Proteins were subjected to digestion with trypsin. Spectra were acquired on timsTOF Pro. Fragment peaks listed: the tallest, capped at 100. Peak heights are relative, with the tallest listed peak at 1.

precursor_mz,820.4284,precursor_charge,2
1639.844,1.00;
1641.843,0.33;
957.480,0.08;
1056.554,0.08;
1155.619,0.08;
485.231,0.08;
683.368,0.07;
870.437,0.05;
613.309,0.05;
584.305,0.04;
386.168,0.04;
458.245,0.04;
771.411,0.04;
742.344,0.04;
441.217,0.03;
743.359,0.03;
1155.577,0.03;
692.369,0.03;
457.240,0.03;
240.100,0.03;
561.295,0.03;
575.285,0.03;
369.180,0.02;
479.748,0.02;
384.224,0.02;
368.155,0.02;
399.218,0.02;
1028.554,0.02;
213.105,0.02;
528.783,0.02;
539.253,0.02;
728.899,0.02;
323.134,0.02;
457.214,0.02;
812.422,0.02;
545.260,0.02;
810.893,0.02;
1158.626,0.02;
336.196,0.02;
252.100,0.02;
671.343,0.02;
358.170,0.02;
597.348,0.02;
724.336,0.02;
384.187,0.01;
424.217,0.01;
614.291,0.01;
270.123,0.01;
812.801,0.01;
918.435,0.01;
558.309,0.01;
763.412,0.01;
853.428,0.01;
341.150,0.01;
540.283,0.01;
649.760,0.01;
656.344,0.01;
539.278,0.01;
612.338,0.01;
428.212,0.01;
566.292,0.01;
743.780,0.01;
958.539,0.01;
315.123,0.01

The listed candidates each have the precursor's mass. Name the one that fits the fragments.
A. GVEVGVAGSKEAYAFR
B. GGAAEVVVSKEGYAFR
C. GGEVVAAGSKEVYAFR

Answer: B (GGAAEVVVSKEGYAFR). How many b and y ions does each candidate match? 1 for A, 13 for B and 4 for C.

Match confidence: 99%
Matched peaks:
613.31,y5
742.34,y6
870.44,y7
957.48,y8
1056.55,y9
528.78,y9^2
1155.62,y10
692.37,y12^2
763.41,y14^2
386.17,b5
485.23,b6
584.31,b7
683.37,b8
539.25,y4-17
724.34,y6-18
853.43,y7-17
368.16,b5-18
566.29,b7-18
358.17,a5
457.24,a6
1639.84,precursor